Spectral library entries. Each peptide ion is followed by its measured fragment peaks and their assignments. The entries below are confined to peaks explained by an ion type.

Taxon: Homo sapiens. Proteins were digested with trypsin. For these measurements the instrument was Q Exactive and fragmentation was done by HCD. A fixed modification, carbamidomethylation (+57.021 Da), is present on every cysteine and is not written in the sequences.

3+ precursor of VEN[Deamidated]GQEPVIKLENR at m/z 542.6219
175.119=12 <y1>;
186.087=7 <internal-GQ>;
201.123=74 <a2>;
229.118=39 <b2>;
258.108=6 <internal-QE>;
289.161=13 <y2>;
301.114=17 <internal-N[Deamidated]GQ>;
418.204=6 <y3>;
430.157=9 <internal-EN[Deamidated]GQ>;
484.798=48 <y8++>;
531.289=15 <y4>;
540.315=14 <y9-H2O++>;
604.836=6 <b11++>;
641.859=34 <y11++>;
659.382=22 <y5>;
690.366=9 <y12-H2O++>;
690.862=11 <y12-NH3++>;
699.371=100 <y12++>;
754.887=15 <y13-H2O++>;
763.892=44 <y13++>;
772.466=16 <y6>;
968.588=70 <y8>;
1097.632=10 <y9>
Estimated confidence: 99%